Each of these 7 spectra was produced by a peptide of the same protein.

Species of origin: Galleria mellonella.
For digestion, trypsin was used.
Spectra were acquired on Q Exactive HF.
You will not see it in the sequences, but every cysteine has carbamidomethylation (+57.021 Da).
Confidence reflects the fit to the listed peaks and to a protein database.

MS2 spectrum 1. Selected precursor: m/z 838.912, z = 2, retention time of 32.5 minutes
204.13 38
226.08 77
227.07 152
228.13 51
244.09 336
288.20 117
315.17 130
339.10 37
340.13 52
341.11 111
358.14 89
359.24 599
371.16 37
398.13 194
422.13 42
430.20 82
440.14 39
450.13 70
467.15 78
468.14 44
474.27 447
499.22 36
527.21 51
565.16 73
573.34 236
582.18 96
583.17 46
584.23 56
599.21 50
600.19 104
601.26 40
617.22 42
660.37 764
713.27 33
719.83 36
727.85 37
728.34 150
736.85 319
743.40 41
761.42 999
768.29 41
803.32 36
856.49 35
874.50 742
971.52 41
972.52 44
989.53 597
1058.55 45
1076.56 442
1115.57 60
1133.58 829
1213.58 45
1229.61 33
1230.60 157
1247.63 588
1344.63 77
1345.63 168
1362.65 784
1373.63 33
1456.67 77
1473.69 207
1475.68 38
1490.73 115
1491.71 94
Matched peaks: {"y2 +LR": 288.20, "y3 +A": 359.24, "y4 +D": 474.27, "y5 +V": 573.34, "y6 +S": 660.37, "y7 +T": 761.42, "y8 +L": 874.50, "y9 +D": 989.53, "y10 +S": 1076.56, "y11 +G": 1133.58, "y12 +N": 1247.63, "y13 +D": 1362.65, "b3 +SVQ": 315.17, "b4 +D": 430.20, "b6 +NG": 601.26, "b8 +SD": 803.32, "y7-H2O": 743.40, "y8-H2O": 856.49, "y9-H2O": 971.52, "y10-H2O": 1058.55, "y11-H2O": 1115.57, "y12-H2O": 1229.61, "y12-NH3": 1230.60, "y13-H2O": 1344.63, "y13-NH3": 1345.63, "y14-NH3": 1473.69, "y14-H2O++": 736.85, "b5-NH3": 527.21, "b6-NH3": 584.23, "int VQ": 228.13, "int QD": 244.09, "int QDN": 358.14, "y9-H2O iso1": 972.52}
Leading candidate: SVQDNGSDLTSVDALR
How sure: near certain, 99%

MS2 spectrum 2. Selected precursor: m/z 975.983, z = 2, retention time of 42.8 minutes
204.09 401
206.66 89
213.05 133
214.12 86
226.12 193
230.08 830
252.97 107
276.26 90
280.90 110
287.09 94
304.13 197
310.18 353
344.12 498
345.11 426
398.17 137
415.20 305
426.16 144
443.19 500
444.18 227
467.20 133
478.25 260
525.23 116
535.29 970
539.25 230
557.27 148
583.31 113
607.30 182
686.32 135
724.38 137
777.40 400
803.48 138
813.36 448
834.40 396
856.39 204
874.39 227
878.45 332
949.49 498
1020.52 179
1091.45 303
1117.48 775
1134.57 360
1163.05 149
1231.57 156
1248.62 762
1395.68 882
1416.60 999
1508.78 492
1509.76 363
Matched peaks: {"y4": 478.25, "y5 +E": 607.30, "y7 +GL": 777.40, "y8 +T": 878.45, "y9 +A": 949.49, "y10 +A": 1020.52, "y11 +N": 1134.57, "y12 +N": 1248.62, "y13 +F": 1395.68, "y14 +I": 1508.78, "b2 +ND": 230.08, "b3 +N": 344.12, "b4 +V": 443.19, "b12": 1231.57, "b2-NH3": 213.05, "b4-NH3": 426.16, "b5-NH3": 539.25, "b6-NH3": 686.32, "a4": 415.20, "int NV": 214.12}
Leading candidate: NDNVIFNNAATGLETTEK
How sure: very likely, 90%

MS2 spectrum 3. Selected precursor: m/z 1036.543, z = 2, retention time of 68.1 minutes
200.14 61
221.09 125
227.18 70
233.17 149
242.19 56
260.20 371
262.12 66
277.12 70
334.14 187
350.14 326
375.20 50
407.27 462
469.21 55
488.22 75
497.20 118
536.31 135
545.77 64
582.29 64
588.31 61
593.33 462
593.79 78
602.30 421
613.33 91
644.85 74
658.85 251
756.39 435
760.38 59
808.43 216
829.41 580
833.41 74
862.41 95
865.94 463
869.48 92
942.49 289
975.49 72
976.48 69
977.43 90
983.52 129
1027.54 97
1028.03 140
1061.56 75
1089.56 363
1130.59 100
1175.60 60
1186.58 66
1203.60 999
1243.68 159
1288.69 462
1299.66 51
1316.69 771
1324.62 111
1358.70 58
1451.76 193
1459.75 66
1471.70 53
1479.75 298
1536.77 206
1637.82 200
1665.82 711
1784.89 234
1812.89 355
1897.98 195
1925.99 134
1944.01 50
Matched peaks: {"y2 +IK": 260.20, "y3 +F": 407.27, "y4 +E": 536.31, "y5 +G": 593.33, "y6 +Y": 756.39, "y7 +I": 869.48, "y8 +N": 983.52, "y9 +F": 1130.59, "y10 +L": 1243.68, "y11 +D": 1358.70, "y12 +T": 1459.75, "y13++ +R": 808.43, "y14++ +D": 865.94, "b2 +LL": 227.18, "b5 +DDR": 613.33, "b7 +TD": 829.41, "b8 +L": 942.49, "b9 +F": 1089.56, "b10 +N": 1203.60, "b10++": 602.30, "b11 +I": 1316.69, "b11++": 658.85, "b12 +Y": 1479.75, "b13 +G": 1536.77, "b14 +E": 1665.82, "b14++": 833.41, "b15 +F": 1812.89, "y2-H2O": 242.19, "b10-NH3": 1186.58, "b10-NH3++": 593.79, "b11-NH3": 1299.66, "b13-NH3++": 760.38, "a9": 1061.56, "a10": 1175.60, "a11": 1288.69, "a12": 1451.76, "a14": 1637.82, "a15": 1784.89, "precursor-H2O++": 1027.54, "precursor-NH3++": 1028.03, "int YG": 221.09, "int FN": 262.12, "int GEF": 334.14, "int YGE": 350.14, "int LFN": 375.20, "int YGEF": 497.20}
Leading candidate: LLDDRTDLFNIYGEFIK
How sure: near certain, 99%

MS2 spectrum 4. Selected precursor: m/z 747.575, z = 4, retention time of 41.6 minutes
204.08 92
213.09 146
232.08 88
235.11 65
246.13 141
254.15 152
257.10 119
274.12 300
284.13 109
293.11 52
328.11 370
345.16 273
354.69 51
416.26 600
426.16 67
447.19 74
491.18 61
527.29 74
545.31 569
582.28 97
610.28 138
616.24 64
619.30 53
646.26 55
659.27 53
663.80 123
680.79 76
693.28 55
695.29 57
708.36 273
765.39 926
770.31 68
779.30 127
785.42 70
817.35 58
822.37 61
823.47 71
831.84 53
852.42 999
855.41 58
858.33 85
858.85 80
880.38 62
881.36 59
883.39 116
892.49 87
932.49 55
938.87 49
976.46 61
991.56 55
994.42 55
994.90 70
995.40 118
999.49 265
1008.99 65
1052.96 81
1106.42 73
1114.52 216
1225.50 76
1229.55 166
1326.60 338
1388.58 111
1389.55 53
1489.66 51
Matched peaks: {"y4": 416.26, "y5 +E": 545.31, "y6 +Y": 708.36, "y6++": 354.69, "y7 +G": 765.39, "y8 +S": 852.42, "y9 +F": 999.49, "y10 +D": 1114.52, "y11 +D": 1229.55, "y12 +P": 1326.60, "y12++": 663.80, "y13 +Y": 1489.66, "y18++": 1052.96, "b2 +LC": 274.12, "b3 +A": 345.16, "b7": 883.39, "b16++": 994.90, "y5-H2O": 527.29, "a2": 246.13, "int CA-CO": 204.08, "int PD": 213.09, "int CA": 232.08, "int FS": 235.11, "int YE": 293.11, "int PDD": 328.11, "int CQH": 426.16, "int DYPD": 491.18, "int PDKCD": 616.24, "b16++ iso1": 995.40}
Leading candidate: LCALCQHPDKCDYPDDFSGYEGALR
How sure: near certain, 99%

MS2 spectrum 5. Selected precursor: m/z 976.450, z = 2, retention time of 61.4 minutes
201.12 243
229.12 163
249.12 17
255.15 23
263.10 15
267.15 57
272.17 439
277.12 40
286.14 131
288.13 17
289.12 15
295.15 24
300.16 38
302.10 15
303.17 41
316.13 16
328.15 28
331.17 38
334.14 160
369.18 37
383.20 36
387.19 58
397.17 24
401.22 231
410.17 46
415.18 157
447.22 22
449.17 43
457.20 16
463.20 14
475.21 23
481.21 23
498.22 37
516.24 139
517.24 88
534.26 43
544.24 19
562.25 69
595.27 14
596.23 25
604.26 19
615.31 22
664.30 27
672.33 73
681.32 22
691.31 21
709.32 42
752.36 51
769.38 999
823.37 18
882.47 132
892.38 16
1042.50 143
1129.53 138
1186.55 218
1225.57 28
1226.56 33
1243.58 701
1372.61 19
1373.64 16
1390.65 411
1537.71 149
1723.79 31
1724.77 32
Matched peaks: {"y2 +PR": 272.17, "y3 +E": 401.22, "y4 +D": 516.24, "y5 +V": 615.31, "y6 +G": 672.33, "y7 +P": 769.38, "y8 +L": 882.47, "y9 +C": 1042.50, "y10 +S": 1129.53, "y11 +G": 1186.55, "y12 +G": 1243.58, "y13 +F": 1390.65, "y14 +F": 1537.71, "y16 +GE": 1723.79, "b2 +DI": 229.12, "b3 +G": 286.14, "b4 +E": 415.18, "b5 +F": 562.25, "b6 +F": 709.32, "b8 +GG": 823.37, "y2-NH3": 255.15, "y3-H2O": 383.20, "y7-NH3": 752.36, "y12-H2O": 1225.57, "b4-H2O": 397.17, "b5-H2O": 544.24, "b6-H2O": 691.31, "b9-H2O": 892.38, "a2": 201.12, "a4": 387.19, "a5": 534.26, "a6": 681.32, "int EF-CO": 249.12, "int FF-CO": 267.15, "int EF": 277.12, "int FF": 295.15, "int IGE": 300.16, "int GEF-H2O": 316.13, "int GEF": 334.14, "int PGVD": 369.18, "int IGEF": 447.22, "int GEFF": 481.21, "int PGVDE": 498.22, "int PGVDEP": 595.27}
Leading candidate: DIGEFFGGSCLPGVDEPR
How sure: near certain, 99%

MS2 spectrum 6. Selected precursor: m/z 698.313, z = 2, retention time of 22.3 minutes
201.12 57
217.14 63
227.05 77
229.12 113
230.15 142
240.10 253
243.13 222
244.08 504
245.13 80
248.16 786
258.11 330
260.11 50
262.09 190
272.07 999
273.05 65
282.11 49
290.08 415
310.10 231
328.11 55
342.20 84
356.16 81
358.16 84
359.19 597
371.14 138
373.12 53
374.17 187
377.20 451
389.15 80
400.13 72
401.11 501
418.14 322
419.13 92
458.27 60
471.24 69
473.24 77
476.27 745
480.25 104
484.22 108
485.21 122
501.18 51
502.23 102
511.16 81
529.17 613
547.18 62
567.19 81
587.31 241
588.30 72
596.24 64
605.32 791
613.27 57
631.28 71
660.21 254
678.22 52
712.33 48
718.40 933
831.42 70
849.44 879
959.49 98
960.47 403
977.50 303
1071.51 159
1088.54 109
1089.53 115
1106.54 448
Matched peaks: {"y2 +TK": 248.16, "y3 +E": 377.20, "y4 +V": 476.27, "y5 +E": 605.32, "y6 +L": 718.40, "y7 +M": 849.44, "y8 +Q": 977.50, "y9 +E": 1106.54, "b2 +EC": 290.08, "b3 +E": 419.13, "b4 +Q": 547.18, "b5 +M": 678.22, "y2-H2O": 230.15, "y3-H2O": 359.19, "y4-H2O": 458.27, "y5-H2O": 587.31, "y8-H2O": 959.49, "y8-NH3": 960.47, "y8-H2O++": 480.25, "y9-H2O": 1088.54, "b2-H2O": 272.07, "b3-H2O": 401.11, "b4-H2O": 529.17, "b5-H2O": 660.21, "a2": 262.09, "int EV-CO": 201.12, "int ML-CO": 217.14, "int EV": 229.12, "int EQ-H2O": 240.10, "int LE": 243.13, "int ML": 245.13, "int EQ": 258.11, "int QM": 260.11, "int LEV": 342.20, "int MLE-H2O": 356.16, "int EVE": 358.16, "int EQM-H2O": 371.14, "int MLE": 374.17, "int EQM": 389.15, "int CEQ-H2O": 400.13, "int CEQ": 418.14, "int LEVE": 471.24, "int MLEV": 473.24, "int EQML": 502.23, "y9-H2O iso1": 1089.53}
Leading candidate: ECEQMLEVETK
How sure: near certain, 99%

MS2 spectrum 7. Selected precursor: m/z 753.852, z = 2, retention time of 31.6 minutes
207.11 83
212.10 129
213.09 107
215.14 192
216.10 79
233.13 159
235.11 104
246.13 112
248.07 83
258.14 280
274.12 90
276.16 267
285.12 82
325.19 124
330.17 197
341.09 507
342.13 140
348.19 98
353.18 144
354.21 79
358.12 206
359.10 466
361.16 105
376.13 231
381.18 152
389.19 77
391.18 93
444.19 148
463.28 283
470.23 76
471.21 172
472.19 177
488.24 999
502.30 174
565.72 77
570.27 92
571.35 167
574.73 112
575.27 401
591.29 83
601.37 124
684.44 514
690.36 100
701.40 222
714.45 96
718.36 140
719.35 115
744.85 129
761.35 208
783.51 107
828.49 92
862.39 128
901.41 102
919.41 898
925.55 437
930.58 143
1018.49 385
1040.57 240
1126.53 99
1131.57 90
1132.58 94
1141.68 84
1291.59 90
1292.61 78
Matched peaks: {"y2 +EK": 276.16, "y3 +D": 391.18, "y4 +P": 488.24, "y5 +S": 575.27, "y6 +W": 761.35, "y6++": 381.18, "y7 +T": 862.39, "y8 +G": 919.41, "y9 +V": 1018.49, "y10 +I": 1131.57, "y11 +C": 1291.59, "b2 +QS": 216.10, "b3 +C": 376.13, "y2-H2O": 258.14, "y4-H2O": 470.23, "y8-H2O": 901.41, "b3-H2O": 358.12, "b3-NH3": 359.10, "b4-H2O": 471.21, "b4-NH3": 472.19, "b5-H2O": 570.27, "precursor-H2O++": 744.85, "int PD": 213.09, "int CI-CO": 246.13, "int SC": 248.07, "int CI": 274.12, "int PDE": 342.13, "int SCI": 361.16, "y10 iso1": 1132.58}
Leading candidate: QSCIVGTWSPDEK
How sure: near certain, 99%

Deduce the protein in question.
Transferrin (LOC113509694, Q6UQ29).

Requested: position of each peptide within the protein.
ECEQMLEVETK (33-43), QSCIVGTWSPDEK (178-190), LCALCQHPDKCDYPDDFSGYEGALR (202-226), SVQDNGSDLTSVDALR (413-428), DIGEFFGGSCLPGVDEPR (510-527), LLDDRTDLFNIYGEFIK (627-643), NDNVIFNNAATGLETTEK (644-661).

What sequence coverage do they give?
In residues: 118 of 680, or 17%.